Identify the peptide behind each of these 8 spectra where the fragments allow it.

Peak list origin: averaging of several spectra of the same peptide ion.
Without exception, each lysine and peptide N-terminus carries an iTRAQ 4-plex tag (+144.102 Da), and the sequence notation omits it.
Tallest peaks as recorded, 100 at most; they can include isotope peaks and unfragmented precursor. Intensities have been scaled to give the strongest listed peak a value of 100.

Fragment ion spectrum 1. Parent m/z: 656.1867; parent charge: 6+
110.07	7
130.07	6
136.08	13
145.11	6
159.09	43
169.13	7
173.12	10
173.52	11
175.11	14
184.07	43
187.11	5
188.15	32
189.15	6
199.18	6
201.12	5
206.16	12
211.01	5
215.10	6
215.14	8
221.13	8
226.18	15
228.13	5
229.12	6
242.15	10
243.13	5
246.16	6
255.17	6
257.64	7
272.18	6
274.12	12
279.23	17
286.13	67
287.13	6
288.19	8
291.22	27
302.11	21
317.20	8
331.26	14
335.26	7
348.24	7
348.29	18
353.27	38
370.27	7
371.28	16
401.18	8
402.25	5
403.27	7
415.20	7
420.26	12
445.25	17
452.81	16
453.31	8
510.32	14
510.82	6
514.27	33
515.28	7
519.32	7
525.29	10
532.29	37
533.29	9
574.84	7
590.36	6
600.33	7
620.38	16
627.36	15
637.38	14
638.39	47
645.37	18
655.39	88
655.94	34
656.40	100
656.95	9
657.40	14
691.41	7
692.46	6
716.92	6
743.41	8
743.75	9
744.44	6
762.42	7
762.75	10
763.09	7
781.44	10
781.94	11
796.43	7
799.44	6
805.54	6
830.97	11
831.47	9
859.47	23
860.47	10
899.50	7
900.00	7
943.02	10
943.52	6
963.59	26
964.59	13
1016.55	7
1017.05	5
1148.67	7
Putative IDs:
* TAQSIVDWLLQM[+15.9949]TGPVFSHVEGNIEDVLKEK - 65%
* TAQSIVDW[+15.9949]LLQMTGPVFSHVEGNIEDVLKEK - 35%
The site of the modification is ambiguous.
Assignments under the best match: y1 at 291.22 | y2 at 420.26 | y3 at 692.46 | y4 at 805.54 | y4++ at 403.27 | y5++ at 452.81 | y6++ at 510.32 | y7 at 1148.67 | y7++ at 574.84 | y10++ at 716.92 | y11++ at 781.44 | y12++ at 830.97 | y13++ at 899.50 | y14++ at 943.02 | y15++ at 1016.55 | y17+++ at 743.41 | y18+++ at 762.42 | b1 at 246.16 | b2 at 317.20 | b3 at 445.25 | b4 at 532.29 | b5 at 645.37 | b6 at 744.44 | b7 at 859.47 | y2-H2O at 402.25 | b4-H2O at 514.27 | b5-H2O at 627.36 | a7 at 831.47 | int. AQS at 287.13 | int. VDW at 401.18 | int. DWL at 415.20 | imm(H) at 110.07 | imm(W) at 159.09 | tag ion at 145.11 | y5++ 13C at 453.31 | y6++ 13C at 510.82 | b4-H2O 13C at 515.28 | b4 13C at 533.29 | y17+++ 13C at 743.75 | y18+++ 13C at 762.75 | y18+++ 13C2 at 763.09 | y11++ 13C at 781.94 | b7 13C at 860.47 | y13++ 13C at 900.00 | y14++ 13C at 943.52 | y15++ 13C at 1017.05

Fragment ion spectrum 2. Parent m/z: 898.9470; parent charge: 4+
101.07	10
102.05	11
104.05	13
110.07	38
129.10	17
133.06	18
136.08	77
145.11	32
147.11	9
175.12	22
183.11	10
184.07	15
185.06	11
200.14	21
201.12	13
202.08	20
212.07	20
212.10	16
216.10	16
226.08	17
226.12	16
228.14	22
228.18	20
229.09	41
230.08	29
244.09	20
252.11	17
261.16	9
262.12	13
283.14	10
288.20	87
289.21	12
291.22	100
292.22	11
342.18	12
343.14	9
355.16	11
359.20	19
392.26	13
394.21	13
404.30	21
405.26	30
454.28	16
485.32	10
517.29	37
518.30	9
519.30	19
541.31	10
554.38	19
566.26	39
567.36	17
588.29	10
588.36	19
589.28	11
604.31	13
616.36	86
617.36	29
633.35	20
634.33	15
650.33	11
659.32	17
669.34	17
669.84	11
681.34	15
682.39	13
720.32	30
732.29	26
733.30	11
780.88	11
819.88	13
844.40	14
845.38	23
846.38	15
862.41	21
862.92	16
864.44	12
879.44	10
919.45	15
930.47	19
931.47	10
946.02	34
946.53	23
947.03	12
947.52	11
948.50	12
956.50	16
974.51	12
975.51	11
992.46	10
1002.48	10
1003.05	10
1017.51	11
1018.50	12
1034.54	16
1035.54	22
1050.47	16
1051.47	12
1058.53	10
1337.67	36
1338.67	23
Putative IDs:
* SQNNAM[+15.9949]DNLMATHNPLAKPPGNMNNIPDLR - 50%
* SQNNAMDNLM[+15.9949]ATHNPLAKPPGNMNNIPDLR - 40%
The site of the modification is ambiguous.
Assignments under the best match: y1 at 175.12 | y2 at 288.20 | y12 at 1337.67 | y12++ at 669.34 | y16++ at 946.02 | y17++ at 1003.05 | b4 at 588.29 | b5 at 659.32 | b17++ at 992.46 | imm(Q) at 101.07 | imm(M) at 104.05 | imm(H) at 110.07 | tag ion at 145.11 | y2 13C at 289.21 | y12++ 13C at 669.84 | y16++ 13C at 946.53 | y16++ 13C2 at 947.03 | y12 13C at 1338.67

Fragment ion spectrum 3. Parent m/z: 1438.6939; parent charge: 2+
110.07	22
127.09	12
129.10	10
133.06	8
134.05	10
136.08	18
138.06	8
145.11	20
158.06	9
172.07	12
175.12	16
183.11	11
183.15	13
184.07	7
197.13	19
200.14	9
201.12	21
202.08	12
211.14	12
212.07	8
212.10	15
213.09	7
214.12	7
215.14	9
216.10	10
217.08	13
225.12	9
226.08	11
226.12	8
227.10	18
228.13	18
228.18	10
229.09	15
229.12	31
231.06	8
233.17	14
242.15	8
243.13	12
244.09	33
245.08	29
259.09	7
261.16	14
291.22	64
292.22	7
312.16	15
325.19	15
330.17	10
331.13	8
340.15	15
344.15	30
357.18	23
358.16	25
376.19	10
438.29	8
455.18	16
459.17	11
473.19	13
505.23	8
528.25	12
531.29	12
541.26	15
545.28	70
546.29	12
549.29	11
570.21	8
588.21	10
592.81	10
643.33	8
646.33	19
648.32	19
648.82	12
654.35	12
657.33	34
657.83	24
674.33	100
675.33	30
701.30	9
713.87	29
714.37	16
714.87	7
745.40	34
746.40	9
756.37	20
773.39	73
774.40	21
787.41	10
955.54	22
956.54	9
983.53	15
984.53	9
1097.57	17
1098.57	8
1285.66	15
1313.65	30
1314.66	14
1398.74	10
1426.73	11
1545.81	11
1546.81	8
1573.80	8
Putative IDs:
* REDEVPINSELFIDELDDLDQLD - 99%
Calculated monoisotopic mass: 2875.3733 Da
Bond coverage: 9 of 22
Assignments: y1 at 134.05 | b3 at 545.28 | b4 at 674.33 | b5 at 773.39 | b7 at 983.53 | b8 at 1097.57 | b10 at 1313.65 | b11 at 1426.73 | b11++ at 713.87 | b12 at 1573.80 | b12++ at 787.41 | y2-H2O at 229.12 | y3-H2O at 357.18 | y3-NH3 at 358.16 | y4-NH3 at 473.19 | y6-NH3 at 701.30 | b3-NH3 at 528.25 | b5-NH3 at 756.37 | a4 at 646.33 | a5 at 745.40 | a7 at 955.54 | a10 at 1285.66 | a11 at 1398.74 | a12 at 1545.81 | int. SEL-H2O at 312.16 | int. PIN at 325.19 | int. SEL at 330.17 | int. NSE at 331.13 | int. DEV at 344.15 | int. FID at 376.19 | int. DDLD at 459.17 | int. FIDE at 505.23 | int. PINSE at 541.26 | int. PINSEL at 654.35 | tag ion at 145.11 | b3 13C at 546.29 | b4 13C at 675.33 | b11++ 13C at 714.37 | b11++ 13C2 at 714.87 | a5 13C at 746.40 | b5 13C at 774.40 | a7 13C at 956.54 | b7 13C at 984.53 | b8 13C at 1098.57 | b10 13C at 1314.66 | a12 13C at 1546.81

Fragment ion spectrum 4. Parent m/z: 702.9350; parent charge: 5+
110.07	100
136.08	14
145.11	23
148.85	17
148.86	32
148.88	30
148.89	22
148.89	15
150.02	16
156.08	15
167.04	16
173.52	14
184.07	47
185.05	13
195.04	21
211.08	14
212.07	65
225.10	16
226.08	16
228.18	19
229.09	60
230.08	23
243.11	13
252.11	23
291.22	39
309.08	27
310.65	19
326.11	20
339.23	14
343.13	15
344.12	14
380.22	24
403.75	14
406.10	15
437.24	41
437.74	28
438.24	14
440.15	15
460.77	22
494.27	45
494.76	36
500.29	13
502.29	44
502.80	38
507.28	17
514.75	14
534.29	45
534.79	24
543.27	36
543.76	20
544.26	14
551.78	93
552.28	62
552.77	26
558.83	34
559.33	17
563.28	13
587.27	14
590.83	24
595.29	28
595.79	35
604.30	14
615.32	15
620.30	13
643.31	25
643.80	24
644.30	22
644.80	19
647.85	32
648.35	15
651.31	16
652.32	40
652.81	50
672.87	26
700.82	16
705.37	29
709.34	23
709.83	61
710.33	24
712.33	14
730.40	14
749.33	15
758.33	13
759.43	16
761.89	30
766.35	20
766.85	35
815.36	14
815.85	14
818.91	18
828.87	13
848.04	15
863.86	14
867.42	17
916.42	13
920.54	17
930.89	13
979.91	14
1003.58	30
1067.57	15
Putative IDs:
* NKNNNNDSNNNNDNNNNNIM[+15.9949]NENKK - 99%
Calculated monoisotopic mass: 3509.6385 Da
Bond coverage: 18 of 24
Assignments: y1 at 291.22 | y3++ at 339.23 | y4++ at 403.75 | y5 at 920.54 | y5++ at 460.77 | y6 at 1067.57 | y6++ at 534.29 | y7++ at 590.83 | y8++ at 647.85 | y10++ at 761.89 | y11++ at 818.91 | y24^5 at 651.31 | b4 at 759.43 | b4++ at 380.22 | b5++ at 437.24 | b6++ at 494.27 | b7++ at 551.78 | b8++ at 595.29 | b9++ at 652.32 | b10++ at 709.34 | b11++ at 766.35 | y6-CH4SO at 1003.58 | y6-CH4SO++ at 502.29 | y7-CH4SO++ at 558.83 | y12-NH3++ at 867.42 | b7-NH3++ at 543.27 | b9-H2O++ at 643.31 | b9-NH3++ at 643.80 | b10-NH3++ at 700.82 | int. NNN at 343.13 | int. NND at 344.12 | int. KNNN at 615.32 | tag ion at 145.11 | b6++ 13C at 494.76 | y6-CH4SO++ 13C at 502.80 | y6++ 13C at 534.79 | b7++ 13C at 552.28 | b7++ 13C2 at 552.77 | y7-CH4SO++ 13C at 559.33 | b8++ 13C at 595.79 | b9-NH3++ 13C at 644.30 | b9-NH3++ 13C2 at 644.80 | y8++ 13C at 648.35 | b9++ 13C at 652.81 | b11++ 13C at 766.85

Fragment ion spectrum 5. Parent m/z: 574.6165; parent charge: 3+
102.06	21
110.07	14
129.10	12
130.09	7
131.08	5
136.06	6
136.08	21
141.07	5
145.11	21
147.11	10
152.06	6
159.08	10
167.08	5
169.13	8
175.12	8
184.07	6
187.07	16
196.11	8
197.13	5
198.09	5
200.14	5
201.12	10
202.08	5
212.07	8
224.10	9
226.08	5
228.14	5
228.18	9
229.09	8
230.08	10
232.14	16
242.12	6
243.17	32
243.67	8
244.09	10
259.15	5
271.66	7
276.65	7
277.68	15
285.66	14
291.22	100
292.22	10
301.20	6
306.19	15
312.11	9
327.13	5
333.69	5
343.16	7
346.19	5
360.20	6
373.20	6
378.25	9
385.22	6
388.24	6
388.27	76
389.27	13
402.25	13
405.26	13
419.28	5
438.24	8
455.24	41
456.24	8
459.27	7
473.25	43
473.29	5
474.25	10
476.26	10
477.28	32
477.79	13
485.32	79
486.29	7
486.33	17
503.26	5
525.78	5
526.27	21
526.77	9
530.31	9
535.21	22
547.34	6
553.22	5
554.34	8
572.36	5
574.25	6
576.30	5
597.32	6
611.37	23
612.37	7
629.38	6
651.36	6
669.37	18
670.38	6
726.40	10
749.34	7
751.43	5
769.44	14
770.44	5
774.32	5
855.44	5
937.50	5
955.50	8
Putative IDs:
* SPGSPVGEGTGS[+79.9663]PPK - 90%
* SPGSPVGEGT[+79.9663]GSPPK - 10%
The site of the modification is ambiguous.
Calculated monoisotopic mass: 1720.8277 Da
Bond coverage: 8 of 14
Assignments under the best match: y1 at 291.22 | y2 at 388.27 | y3 at 485.32 | y3++ at 243.17 | b1 at 232.14 | b4 at 473.25 | b6 at 669.37 | b7 at 726.40 | b8 at 855.44 | y4-H3PO4 at 554.34 | y4-H3PO4++ at 277.68 | y5-H3PO4 at 611.37 | y5-H3PO4++ at 306.19 | y7-H3PO4 at 769.44 | y7-H3PO4++ at 385.22 | y9-H3PO4 at 955.50 | b4-H2O at 455.24 | b6-H2O at 651.36 | a2 at 301.20 | int. GT-CO at 131.08 | int. GT-H2O at 141.07 | int. GT at 159.08 | int. PV-CO at 169.13 | int. GE at 187.07 | int. PV at 197.13 | int. PGS-H2O at 224.10 | int. GEG-H2O at 226.08 | int. PGS at 242.12 | int. GEG at 244.09 | int. VGEG at 343.16 | int. PGSPV at 438.24 | imm(E) at 102.06 | tag ion at 145.11 | y3++ 13C at 243.67 | y1 13C at 292.22 | y2 13C at 389.27 | b4-H2O 13C at 456.24 | b4 13C at 474.25 | y3 13C at 486.33 | y5-H3PO4 13C at 612.37 | b6 13C at 670.38 | y7-H3PO4 13C at 770.44

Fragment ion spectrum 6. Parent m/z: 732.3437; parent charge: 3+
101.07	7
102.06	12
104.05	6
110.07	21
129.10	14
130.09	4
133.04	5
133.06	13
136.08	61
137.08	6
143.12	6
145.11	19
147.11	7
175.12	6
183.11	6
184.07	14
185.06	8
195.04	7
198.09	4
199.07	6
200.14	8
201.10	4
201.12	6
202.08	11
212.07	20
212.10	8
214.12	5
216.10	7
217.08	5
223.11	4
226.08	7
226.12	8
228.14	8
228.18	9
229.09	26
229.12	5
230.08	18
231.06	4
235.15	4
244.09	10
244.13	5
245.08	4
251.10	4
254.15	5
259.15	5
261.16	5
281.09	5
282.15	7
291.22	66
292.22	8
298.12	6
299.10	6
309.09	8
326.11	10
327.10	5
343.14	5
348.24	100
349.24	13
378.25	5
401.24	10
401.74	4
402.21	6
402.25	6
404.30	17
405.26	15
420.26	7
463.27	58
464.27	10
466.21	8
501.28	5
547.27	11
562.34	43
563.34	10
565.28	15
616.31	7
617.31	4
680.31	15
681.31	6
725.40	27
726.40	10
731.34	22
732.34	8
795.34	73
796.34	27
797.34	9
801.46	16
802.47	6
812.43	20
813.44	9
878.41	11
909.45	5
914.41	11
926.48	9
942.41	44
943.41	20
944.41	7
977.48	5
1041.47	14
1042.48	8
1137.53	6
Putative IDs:
* SM[+15.9949]SVDDFVNNNSYVDGK - 99%
Calculated monoisotopic mass: 2194.0092 Da
Bond coverage: 13 of 16
Assignments: y1 at 291.22 | y2 at 348.24 | y3 at 463.27 | y4 at 562.34 | y5 at 725.40 | y6 at 812.43 | y7 at 926.48 | b3 at 466.21 | b4 at 565.28 | b5 at 680.31 | b6 at 795.34 | b7 at 942.41 | b8 at 1041.47 | y7-NH3 at 909.45 | b3-CH4SO at 402.21 | b4-CH4SO at 501.28 | b4-H2O at 547.27 | b5-CH4SO at 616.31 | b6-CH4SO at 731.34 | b7-CH4SO at 878.41 | b8-CH4SO at 977.48 | a7 at 914.41 | precursor+++ at 732.34 | int. NS-H2O at 184.07 | int. NN-CO at 201.10 | int. NS at 202.08 | int. VN at 214.12 | int. SY-CO at 223.11 | int. NN at 229.09 | int. DD at 231.06 | int. SY at 251.10 | int. NNN at 343.14 | imm(M) at 104.05 | imm(Y) at 136.08 | tag ion at 145.11 | imm(Y) 13C at 137.08 | y1 13C at 292.22 | y2 13C at 349.24 | y3 13C at 464.27 | y4 13C at 563.34 | b5-CH4SO 13C at 617.31 | b5 13C at 681.31 | y5 13C at 726.40 | b6 13C at 796.34 | b6 13C2 at 797.34 | y6 13C at 813.44 | b7 13C at 943.41 | b7 13C2 at 944.41 | b8 13C at 1042.48

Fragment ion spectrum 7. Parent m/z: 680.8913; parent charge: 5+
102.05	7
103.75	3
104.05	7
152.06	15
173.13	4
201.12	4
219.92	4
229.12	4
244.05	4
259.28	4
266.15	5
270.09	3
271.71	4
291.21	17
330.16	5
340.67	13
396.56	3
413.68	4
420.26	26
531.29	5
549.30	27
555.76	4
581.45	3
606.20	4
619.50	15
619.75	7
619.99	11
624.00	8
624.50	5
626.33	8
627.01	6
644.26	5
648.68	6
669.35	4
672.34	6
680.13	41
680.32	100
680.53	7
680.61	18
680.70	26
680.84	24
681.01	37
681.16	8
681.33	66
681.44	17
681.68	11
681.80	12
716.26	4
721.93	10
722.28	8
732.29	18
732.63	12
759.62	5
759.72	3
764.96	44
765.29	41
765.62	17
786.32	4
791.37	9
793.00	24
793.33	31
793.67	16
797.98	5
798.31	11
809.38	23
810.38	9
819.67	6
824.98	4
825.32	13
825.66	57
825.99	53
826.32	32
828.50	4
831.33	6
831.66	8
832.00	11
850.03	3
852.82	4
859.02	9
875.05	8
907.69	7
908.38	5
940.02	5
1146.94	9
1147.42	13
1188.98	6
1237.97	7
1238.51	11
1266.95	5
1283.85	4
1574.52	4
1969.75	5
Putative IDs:
* NKNS[+79.9663]DKS[+79.9663]ET[+79.9663]NDEEEVTVEMEEK - 75%
* NKNS[+79.9663]DKS[+79.9663]ETNDEEEVT[+79.9663]VEMEEK - 5%
* something unlisted - 20%
The site of the modification is ambiguous.
Assignments under the best match: y1 at 291.21 | y2 at 420.26 | y3 at 549.30 | y4++ at 340.67 | y5 at 809.38 | y17+++ at 825.32 | b13+++ at 721.93 | b14++ at 1146.94 | b14+++ at 764.96 | b15+++ at 797.98 | b18+++ at 907.69 | y3-H2O at 531.29 | y3-H2O++ at 266.15 | y5-H2O at 791.37 | b16-H2O++ at 1237.97 | b16-NH3++ at 1238.51 | int. EVT at 330.16 | imm(E) at 102.05 | imm(M) at 104.05 | b14+++ 13C at 765.29 | b14+++ 13C2 at 765.62 | b15+++ 13C at 798.31 | y5 13C at 810.38 | b14++ 13C at 1147.42

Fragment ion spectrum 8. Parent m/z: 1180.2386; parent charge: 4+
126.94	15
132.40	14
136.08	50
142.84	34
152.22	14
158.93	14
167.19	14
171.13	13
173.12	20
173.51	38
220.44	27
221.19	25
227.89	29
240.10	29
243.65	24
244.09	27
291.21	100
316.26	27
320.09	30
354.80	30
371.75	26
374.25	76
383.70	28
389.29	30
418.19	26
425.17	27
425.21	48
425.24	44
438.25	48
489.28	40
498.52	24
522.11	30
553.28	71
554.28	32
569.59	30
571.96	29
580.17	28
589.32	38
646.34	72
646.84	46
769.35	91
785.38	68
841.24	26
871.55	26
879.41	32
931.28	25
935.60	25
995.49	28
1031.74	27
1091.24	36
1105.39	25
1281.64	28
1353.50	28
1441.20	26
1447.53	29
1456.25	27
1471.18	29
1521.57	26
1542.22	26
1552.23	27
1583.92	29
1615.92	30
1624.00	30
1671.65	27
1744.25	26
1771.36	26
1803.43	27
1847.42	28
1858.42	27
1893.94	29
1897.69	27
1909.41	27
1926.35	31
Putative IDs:
* NNKFEQQNYDESYMDDDYEQNEEFNDNNQSEDM[+15.9949]K - 60%
* something unlisted - 40%
Assignments: y1 at 291.21 | y2 at 438.25 | y3 at 553.28 | y5 at 769.35 | b7++ at 589.32 | b8++ at 646.34 | b10++ at 785.38 | y2-CH4SO at 374.25 | y3-CH4SO at 489.28 | imm(Y) at 136.08 | y3 13C at 554.28 | b8++ 13C at 646.84

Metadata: Sample from Plasmodium falciparum. MS/MS fragmentation: HCD.